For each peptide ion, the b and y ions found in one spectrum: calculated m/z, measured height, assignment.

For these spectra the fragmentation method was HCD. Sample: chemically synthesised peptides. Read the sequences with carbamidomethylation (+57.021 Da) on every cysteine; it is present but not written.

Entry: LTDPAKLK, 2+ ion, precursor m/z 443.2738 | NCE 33
147.113:13 y1;
215.139:14 b2;
260.197:8 y2;
278.694:14 y5^2;
330.166:2 b3;
336.208:3 y6^2;
386.732:3 y7^2;
388.292:11 y3;
459.329:8 y4;
556.382:100 y5;
626.351:6 b6;
671.409:31 y6;
739.435:1 b7;
772.456:30 y7

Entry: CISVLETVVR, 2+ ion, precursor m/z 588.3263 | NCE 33
175.119:9 y1;
274.122:17 b2;
274.187:2 y2;
361.154:10 b3;
474.303:10 y4;
603.346:17 y5;
716.430:32 y6;
815.499:15 y7;
902.531:100 y8;
1015.615:4 y9

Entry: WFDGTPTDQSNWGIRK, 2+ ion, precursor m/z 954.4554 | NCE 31
303.214:10 y2;
334.155:11 b2;
416.298:3 y3;
449.182:8 b3;
473.319:14 y4;
506.203:6 b4;
602.807:3 y10^2;
607.251:7 b5;
651.333:33 y11^2;
659.399:6 y5;
701.857:4 y12^2;
730.368:10 y13^2;
773.442:6 y6;
787.882:10 y14^2;
860.474:16 y7;
920.378:3 b8;
988.532:28 y8;
1103.559:9 y9;
1204.607:6 y10;
1301.660:100 y11;
1402.707:4 y12;
1459.729:7 y13;
1574.756:9 y14

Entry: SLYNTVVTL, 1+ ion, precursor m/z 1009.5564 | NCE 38
201.123:100 b2;
233.150:12 y2;
364.187:24 b3;
478.230:13 b4;
579.277:17 b5;
678.346:4 b6

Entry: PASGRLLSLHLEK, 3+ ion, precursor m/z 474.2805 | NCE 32
147.113:16 y1;
169.097:12 b2;
235.130:2 b5^2;
256.129:1 b3;
276.155:14 y2;
348.214:2 b7^2;
389.239:14 y3;
391.730:3 b8^2;
448.272:3 b9^2;
516.801:30 b10^2;
526.298:5 y4;
573.343:6 b11^2;
583.356:4 y10^2;
626.872:62 y11^2;
637.864:6 b12^2;
639.382:2 y5;
662.391:100 y12^2;
695.420:1 b7;
726.414:5 y6;
782.452:4 b8;
839.499:2 y7;
895.536:24 b9;
952.583:2 y8;
1032.595:2 b10

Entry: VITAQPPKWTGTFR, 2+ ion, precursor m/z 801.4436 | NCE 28
175.119:2 y1;
213.160:11 b2;
314.207:11 b3;
385.245:8 b4;
448.243:2 y7^2;
480.257:1 y4;
496.769:2 y8^2;
513.303:12 b5;
545.296:49 y9^2;
581.304:4 y5;
609.325:2 y10^2;
610.356:2 b6;
644.844:6 y11^2;
695.367:28 y12^2;
751.909:4 y13^2;
767.383:4 y6;
895.478:1 y7;
992.531:15 y8;
1089.584:100 y9;
1217.643:10 y10;
1288.680:5 y11;
1389.727:8 y12

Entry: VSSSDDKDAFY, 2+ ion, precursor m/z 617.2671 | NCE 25
182.081:100 y1;
187.108:61 b2;
274.140:2 b3;
329.150:44 y2;
361.172:2 b4;
453.196:5 b9^2;
476.199:4 b5;
480.701:1 y8^2;
515.214:22 y4;
524.217:7 y9^2;
526.730:5 b10^2;
567.733:6 y10^2;
591.226:5 b6;
643.309:7 y5;
758.336:14 y6;
834.348:6 b8;
873.362:22 y7;
905.385:72 b9;
960.395:33 y8;
1047.427:91 y9;
1052.453:63 b10;
1134.459:57 y10

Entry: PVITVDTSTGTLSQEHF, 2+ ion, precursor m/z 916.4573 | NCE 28
197.128:100 b2;
303.145:16 y2;
310.213:48 b3;
411.260:33 b4;
432.188:6 y3;
510.329:9 b5;
560.246:5 y4;
625.356:17 b6;
647.278:21 y5;
726.403:4 b7;
760.362:9 y6;
761.855:1 y14^2;
813.435:2 b8;
818.397:3 y15^2;
833.918:4 b16^2;
861.410:7 y7;
918.432:20 y8;
1019.479:17 y9;
1072.552:2 b11;
1106.511:23 y10;
1207.559:24 y11;
1322.586:51 y12;
1421.654:20 y13;
1522.702:31 y14;
1635.786:16 y15

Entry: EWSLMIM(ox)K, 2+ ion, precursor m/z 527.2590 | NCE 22
147.113:13 y1;
294.148:22 y2;
316.129:12 b2;
326.182:2 y5^2;
369.698:15 y6^2;
403.161:3 b3;
407.232:41 y3;
462.738:4 y7^2;
538.273:100 y4;
651.357:28 y5;
738.389:86 y6

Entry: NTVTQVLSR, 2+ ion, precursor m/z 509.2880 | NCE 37
175.119:14 y1;
216.098:29 b2;
262.151:12 y2;
315.166:5 b3;
375.235:18 y3;
416.214:1 b4;
474.303:24 y4;
602.362:25 y5;
703.410:100 y6;
802.478:49 y7;
903.526:2 y8

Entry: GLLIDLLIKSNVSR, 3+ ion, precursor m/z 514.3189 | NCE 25
171.113:14 b2;
284.197:12 b3;
345.698:2 y6^2;
397.281:1 b4;
402.240:3 y7^2;
458.782:5 y8^2;
515.324:9 y9^2;
562.294:5 y5;
572.838:43 y10^2;
629.380:74 y11^2;
685.922:100 y12^2;
690.389:5 y6;
803.473:4 y7;
916.557:2 y8

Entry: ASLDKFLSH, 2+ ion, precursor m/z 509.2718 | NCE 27
156.077:100 y1;
159.076:19 b2;
243.109:34 y2;
272.160:2 b3;
316.182:4 y5^2;
356.193:11 y3;
373.695:9 y6^2;
387.187:14 b4;
430.237:60 y7^2;
473.753:76 y8^2;
503.261:29 y4;
515.282:6 b5;
631.356:29 y5;
662.351:12 b6;
746.383:58 y6;
775.435:19 b7;
859.467:33 y7;
862.467:37 b8;
946.499:7 y8

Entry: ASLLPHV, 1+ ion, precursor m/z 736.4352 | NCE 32
255.145:24 y2;
272.160:10 b3;
352.198:100 y3;
385.245:3 b4;
465.282:4 y4;
482.297:1 b5;
578.366:1 y5;
619.356:4 b6

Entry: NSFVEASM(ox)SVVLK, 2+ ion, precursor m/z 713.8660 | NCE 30
147.113:45 y1;
202.082:36 b2;
260.197:42 y2;
349.151:100 b3;
359.265:18 y3;
448.219:15 b4;
458.334:3 y4;
545.366:9 y5;
692.401:12 y6;
779.433:33 y7;
850.470:51 y8;
979.513:86 y9;
1078.581:57 y10;
1225.650:13 y11